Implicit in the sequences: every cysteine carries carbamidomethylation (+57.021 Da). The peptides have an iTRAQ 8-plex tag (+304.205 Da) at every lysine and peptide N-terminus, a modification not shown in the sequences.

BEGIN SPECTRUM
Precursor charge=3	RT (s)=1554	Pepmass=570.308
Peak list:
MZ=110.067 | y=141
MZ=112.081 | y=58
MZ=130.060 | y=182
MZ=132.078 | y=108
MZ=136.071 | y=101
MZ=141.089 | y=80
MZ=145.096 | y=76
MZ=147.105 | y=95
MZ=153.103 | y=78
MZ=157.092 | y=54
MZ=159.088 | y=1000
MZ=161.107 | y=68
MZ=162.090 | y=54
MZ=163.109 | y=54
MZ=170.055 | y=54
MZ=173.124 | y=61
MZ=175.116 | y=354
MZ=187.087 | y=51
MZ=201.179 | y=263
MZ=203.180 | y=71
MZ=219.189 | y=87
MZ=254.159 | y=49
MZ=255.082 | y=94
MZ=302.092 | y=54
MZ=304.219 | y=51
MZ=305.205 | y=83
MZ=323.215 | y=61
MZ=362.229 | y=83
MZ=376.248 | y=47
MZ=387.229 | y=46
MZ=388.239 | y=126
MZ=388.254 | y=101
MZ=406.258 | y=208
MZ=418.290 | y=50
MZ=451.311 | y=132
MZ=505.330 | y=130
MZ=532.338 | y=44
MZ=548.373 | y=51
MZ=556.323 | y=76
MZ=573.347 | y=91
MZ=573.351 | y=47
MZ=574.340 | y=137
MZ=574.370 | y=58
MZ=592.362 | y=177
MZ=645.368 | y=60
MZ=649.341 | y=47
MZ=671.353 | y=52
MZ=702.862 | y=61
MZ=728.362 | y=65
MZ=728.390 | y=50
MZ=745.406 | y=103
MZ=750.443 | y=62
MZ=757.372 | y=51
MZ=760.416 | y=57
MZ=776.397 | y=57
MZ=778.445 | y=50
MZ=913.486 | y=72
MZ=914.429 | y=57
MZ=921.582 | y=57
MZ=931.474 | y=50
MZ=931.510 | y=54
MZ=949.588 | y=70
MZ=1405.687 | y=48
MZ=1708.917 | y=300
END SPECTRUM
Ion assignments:
175.12 → y1
573.35 → y4
745.41 → y6
931.47 → y7
406.26 → b1
505.33 → b2
592.36 → b3
778.45 → b4
556.32 → y4-NH3
671.35 → y5-NH3
728.36 → y6-NH3
574.34 → b3-H2O
760.42 → b4-H2O
750.44 → a4
1708.92 → precursor
Possible identities:
  TVSWWGDEIRR [0.99]
Modifications: only the fixed ones; Calculated monoisotopic mass: 1707.9000 Da; Matched intensity: 29%; Cleavages seen: 7 of 10; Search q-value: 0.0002

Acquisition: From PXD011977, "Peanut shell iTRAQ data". Taxon: Arachis hypogaea. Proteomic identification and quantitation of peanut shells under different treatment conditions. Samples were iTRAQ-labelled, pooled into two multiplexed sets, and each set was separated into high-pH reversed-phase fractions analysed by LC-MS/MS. The sample: run type: fraction series; material: shell; extract: high-pH reversed-phase peptide fraction; itraq channels: mixed treatment conditions. Proteins were digested with trypsin. MS/MS acquired on TripleTOF 5600.